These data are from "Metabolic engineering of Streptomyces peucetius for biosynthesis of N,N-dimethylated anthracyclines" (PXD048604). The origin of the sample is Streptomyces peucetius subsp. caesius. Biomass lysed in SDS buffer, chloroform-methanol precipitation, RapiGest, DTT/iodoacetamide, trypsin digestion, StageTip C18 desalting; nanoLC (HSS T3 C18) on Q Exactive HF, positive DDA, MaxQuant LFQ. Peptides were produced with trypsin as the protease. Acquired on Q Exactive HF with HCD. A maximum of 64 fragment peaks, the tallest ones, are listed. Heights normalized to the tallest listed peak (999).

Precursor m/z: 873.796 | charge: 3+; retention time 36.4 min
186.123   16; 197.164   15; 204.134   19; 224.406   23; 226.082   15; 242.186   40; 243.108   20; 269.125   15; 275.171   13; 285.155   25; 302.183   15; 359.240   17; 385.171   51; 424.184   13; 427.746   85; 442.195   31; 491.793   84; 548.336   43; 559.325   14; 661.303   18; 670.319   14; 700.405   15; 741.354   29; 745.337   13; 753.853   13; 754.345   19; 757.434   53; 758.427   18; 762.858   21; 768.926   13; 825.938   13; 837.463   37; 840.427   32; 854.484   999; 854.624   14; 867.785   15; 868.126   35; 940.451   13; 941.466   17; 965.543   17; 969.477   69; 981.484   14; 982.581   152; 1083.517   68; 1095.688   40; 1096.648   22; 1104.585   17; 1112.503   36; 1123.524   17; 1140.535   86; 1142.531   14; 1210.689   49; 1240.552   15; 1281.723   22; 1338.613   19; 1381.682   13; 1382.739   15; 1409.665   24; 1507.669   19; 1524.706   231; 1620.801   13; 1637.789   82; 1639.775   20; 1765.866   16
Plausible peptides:
#1 GLNQGDRVENGPTADIKPGNNLALR - 99%
Calculated monoisotopic mass: 2618.3525 Da
Matched intensity: 84%
Backbone bonds with an ion: 14 of 24
Observed mass: 2618.366 Da
Peak annotations:
ion	m/z
y3 +ALR	359.240
y6 +NNL	700.405
y7 +G	757.434
y8 +P	854.484
y8(2+)	427.746
y9 +K	982.581
y9(2+)	491.793
y10(2+) +I	548.336
y11 +D	1210.689
y12 +A	1281.723
y15(2+) +GPT	768.926
y16(2+) +N	825.938
b3 +GLN	285.155
b7	741.354
b8 +V	840.427
b9 +E	969.477
b10 +N	1083.517
b11 +G	1140.535
b14 +PTA	1409.665
b15 +D	1524.706
b15(2+)	762.858
b16 +I	1637.789
b17 +K	1765.866
y8-NH3	837.463
y9-NH3	965.543
b11-NH3	1123.524
b13-NH3(2+)	661.303
b15-NH3	1507.669
b15-H2O(2+)	753.853
b15-NH3(2+)	754.345
a14	1381.682
precursor-H2O(3+)	867.785
precursor-NH3(3+)	868.126
internal-IK	242.186
internal-NQ	243.108
internal-NGP	269.125
internal-PTAD	385.171